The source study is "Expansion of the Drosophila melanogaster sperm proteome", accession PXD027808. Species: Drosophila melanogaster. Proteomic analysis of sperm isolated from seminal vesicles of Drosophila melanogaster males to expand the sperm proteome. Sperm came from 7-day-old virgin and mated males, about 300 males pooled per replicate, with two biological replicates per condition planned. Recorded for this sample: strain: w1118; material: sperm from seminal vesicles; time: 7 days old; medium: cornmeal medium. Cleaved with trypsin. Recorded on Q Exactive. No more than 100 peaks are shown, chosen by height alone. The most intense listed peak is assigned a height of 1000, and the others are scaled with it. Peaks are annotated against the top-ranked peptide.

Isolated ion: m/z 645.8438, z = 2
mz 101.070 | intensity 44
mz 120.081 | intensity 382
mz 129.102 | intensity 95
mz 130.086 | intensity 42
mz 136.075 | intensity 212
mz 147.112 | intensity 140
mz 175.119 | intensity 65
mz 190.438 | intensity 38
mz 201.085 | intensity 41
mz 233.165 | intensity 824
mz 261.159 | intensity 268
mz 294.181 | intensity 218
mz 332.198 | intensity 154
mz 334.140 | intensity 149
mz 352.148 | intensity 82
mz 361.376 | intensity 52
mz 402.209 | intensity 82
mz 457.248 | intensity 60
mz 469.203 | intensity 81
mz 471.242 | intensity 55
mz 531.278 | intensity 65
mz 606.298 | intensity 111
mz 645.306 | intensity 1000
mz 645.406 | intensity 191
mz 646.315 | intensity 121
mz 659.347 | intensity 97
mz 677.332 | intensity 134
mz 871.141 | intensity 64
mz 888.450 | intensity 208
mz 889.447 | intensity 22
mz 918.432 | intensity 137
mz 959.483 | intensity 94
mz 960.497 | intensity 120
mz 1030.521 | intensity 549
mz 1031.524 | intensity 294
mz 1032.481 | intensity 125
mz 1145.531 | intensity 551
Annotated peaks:
- 147.112: y1
- 531.278: y4
- 659.347: y5
- 959.483: y8
- 1030.521: y9
- 261.159: b2
- 332.198: b3
- 888.450: b8
- 129.102: y1-H2O
- 130.086: y1-NH3
- 471.242: y8-H2O^2+
- 233.165: a2
- 101.070: imm. Q
- 120.081: imm. F
- 889.447: b8 M+1
- 1031.524: y9 M+1
Match: FIAATQQQQQK, probability 0.99
Mods: none
Intensity explained: 48%
Bonds covered: 6 of 10
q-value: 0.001
Precursor neutral mass: 1289.673 Da
Residues whose order the peaks leave open: F1-I2, A4-Q6